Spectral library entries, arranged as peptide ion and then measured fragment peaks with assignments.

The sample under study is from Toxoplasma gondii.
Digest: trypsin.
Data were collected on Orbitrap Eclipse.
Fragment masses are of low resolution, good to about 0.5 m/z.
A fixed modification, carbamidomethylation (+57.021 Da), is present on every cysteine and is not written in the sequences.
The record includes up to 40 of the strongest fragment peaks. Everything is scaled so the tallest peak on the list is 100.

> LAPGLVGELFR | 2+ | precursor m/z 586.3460
    84.07	21
    86.05	90
    120.09	34 (imm. F)
    129.12	26
    130.05	20
    136.13	66
    143.15	23
    155.07	22
    157.18	19 (a2 or y1-18)
    159.14	27
    169.20	100
    175.14	38 (y1)
    185.17	22 (b2)
    197.17	95
    199.20	27
    268.22	35
    411.29	26
    486.39	22
    494.49	91 (y9^2+)
    542.38	23
    561.40	31
    568.40	21
    621.42	52 (y5)
    622.40	21 (y5 13C)
    633.51	22
    688.49	35
    697.43	24
    720.47	38 (y6)
    743.51	24
    747.48	20
    761.53	27
    762.58	21
    860.49	18
    876.56	60
    877.60	30
    890.62	30 (y8)
    891.66	20 (y8 13C)
    975.64	58
    976.67	33
    987.61	20 (y9)
Match probability: 0.99

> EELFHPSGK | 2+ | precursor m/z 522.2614
    84.02	36
    86.10	81 (imm. L/I)
    110.04	42 (imm. H)
    120.07	26 (imm. F)
    129.18	75 (y1-18)
    130.17	23
    147.10	82 (y1)
    175.15	20
    186.07	13
    204.09	14 (y2)
    231.11	21 (a2)
    235.12	40
    242.16	18
    257.10	16
    259.14	25 (b2)
    260.23	74
    263.13	100 (y5^2+)
    291.18	16 (y3)
    376.28	28
    388.26	86 (y4)
    389.25	18 (y4 13C)
    398.13	17
    407.31	37
    436.24	13
    448.52	17
    457.31	15
    458.38	17
    465.77	26
    504.39	28
    505.38	28
    507.29	21 (y5-18)
    508.33	13
    512.68	14
    513.61	52 (precursor-18^2+)
    525.40	23 (y5)
    638.35	15 (b5-18)
    672.42	19 (y6)
    746.49	22
    747.41	13
    785.47	21 (y7)
Match probability: 0.99

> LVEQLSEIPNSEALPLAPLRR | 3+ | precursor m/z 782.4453
    185.15	18 (a2)
    213.13	13 (b2)
    214.05	4
    240.09	5
    258.08	8
    298.21	5
    342.25	4 (b3)
    353.18	4
    411.48	4
    412.35	4
    470.29	5 (b4)
    612.32	4 (y5)
    663.14	6
    668.99	4
    700.28	4
    709.03	4
    717.72	74 (y13^2+)
    718.71	14
    774.22	25 (y14^2+)
    775.13	8
    829.78	4
    838.91	23 (y15^2+)
    839.77	4
    882.32	100 (y16^2+)
    883.23	29
    884.34	5
    929.82	4
    938.87	50 (y17^2+)
    939.81	18
    994.00	9 (y18-18^2+ or y18-17^2+)
    994.85	7
    1002.95	21 (y18^2+)
    1003.73	11
    1041.52	4
    1050.05	6
    1058.47	9 (y19-18^2+ or y19-17^2+)
    1059.33	5
    1067.44	39 (y19^2+)
    1068.32	24
    1154.62	5
Match probability: 0.99

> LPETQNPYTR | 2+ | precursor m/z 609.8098
    86.00	23
    129.05	20
    130.09	16
    136.09	14 (imm. Y)
    147.09	19
    175.14	14 (y1)
    183.18	13 (a2)
    189.00	10
    199.18	13
    211.08	16 (b2)
    217.24	10
    227.14	21
    258.20	10 (y2-18)
    276.16	10 (y2)
    501.39	15
    536.33	35 (y4)
    537.17	13 (y4 13C)
    544.56	38 (y9-18^2+)
    553.27	100 (y9^2+)
    553.88	63
    570.38	12
    587.55	15
    588.45	12
    589.15	10
    593.35	10
    600.49	10
    601.45	12
    650.46	17 (y5)
    778.46	21 (y6)
    829.55	14
    830.73	13
    849.48	13
    879.51	56 (y7)
    880.43	27 (y7 13C)
    942.62	18
    1001.69	10
    1008.53	39 (y8)
    1009.55	29 (y8 13C)
    1071.74	15
    1105.62	16 (y9)
Match probability: 0.99

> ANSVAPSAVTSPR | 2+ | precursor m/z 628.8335
    110.08	29
    129.13	56
    147.14	12
    175.15	19 (y1)
    186.12	13 (b2)
    189.14	12
    230.15	13
    239.21	16
    255.19	22 (b3-18 or y2-17)
    271.06	12
    273.12	14 (b3)
    326.17	13
    329.14	14
    355.19	13 (b4-17)
    370.19	19
    398.34	12
    408.10	23 (y8^2+)
    505.90	13
    522.03	14
    544.66	15
    585.44	12
    588.13	33
    593.39	14 (y12^2+)
    597.08	47
    610.50	12 (b7-17)
    611.36	24
    619.84	36 (precursor-18^2+)
    620.77	12
    702.61	25
    814.57	100 (y8)
    815.56	52 (y8 13C)
    828.53	17
    885.62	43 (y9)
    886.52	14 (y9 13C)
    914.55	67
    915.56	31
    921.53	17
    922.44	14
    1022.57	19
    1071.72	14 (y11)
Match probability: 0.99